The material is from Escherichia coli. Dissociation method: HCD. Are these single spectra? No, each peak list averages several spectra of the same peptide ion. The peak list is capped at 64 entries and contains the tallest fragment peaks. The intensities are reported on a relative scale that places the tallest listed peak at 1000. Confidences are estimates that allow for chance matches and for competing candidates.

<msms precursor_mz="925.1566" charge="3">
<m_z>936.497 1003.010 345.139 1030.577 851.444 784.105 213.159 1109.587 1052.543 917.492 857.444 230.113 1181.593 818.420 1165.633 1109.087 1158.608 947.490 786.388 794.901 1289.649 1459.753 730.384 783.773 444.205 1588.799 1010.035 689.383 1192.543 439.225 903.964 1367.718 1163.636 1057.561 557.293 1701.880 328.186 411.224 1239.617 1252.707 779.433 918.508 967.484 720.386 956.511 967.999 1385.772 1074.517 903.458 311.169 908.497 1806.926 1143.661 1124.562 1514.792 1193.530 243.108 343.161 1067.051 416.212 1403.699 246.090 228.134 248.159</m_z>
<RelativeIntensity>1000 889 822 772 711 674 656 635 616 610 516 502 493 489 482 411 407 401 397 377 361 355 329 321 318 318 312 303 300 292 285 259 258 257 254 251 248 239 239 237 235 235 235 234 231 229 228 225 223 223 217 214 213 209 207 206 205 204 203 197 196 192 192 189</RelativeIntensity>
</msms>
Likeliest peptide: AKVINDNFGIIEGLMTTVHATTATQK (secure)
Formula: C121H201N33O39S | Monoisotopic mass: 2772.4480 Da | Explained intensity: 33% | Cleavages seen: 14 of 25 | Source protein: Glyceraldehyde-3-phosphate dehydrogenase A (gapA, P0A9B2) | Residues: 159-184 | Order taken from the database: A1-I4, G9-I10, G13-L14, A20-K26
Ion assignments: [(936.50, "y18++"), (851.44, "y16++"), (857.44, "y8"), (1181.59, "y22++"), (1158.61, "y11"), (786.39, "y15-NH3++"), (794.90, "y15++"), (1289.65, "y12"), (1459.75, "y14"), (730.38, "y14++"), (1588.80, "y15"), (1010.04, "y19++"), (439.23, "internal TTVH"), (1057.56, "y10"), (1701.88, "y16"), (720.39, "y7"), (956.51, "y9"), (1124.56, "y21++"), (343.16, "internal IND"), (1067.05, "y20++")]
Likely interfering peptide: TQDVLLVAQYQFDFGLRPSIAYTK, 3+, precursor 925.16. Ions: b2 230.11, y2 248.16, b3 345.14, y3 411.22, b4 444.21, b5 557.29, y7 779.43, y11 1252.71, y12 1367.72, y13 1514.79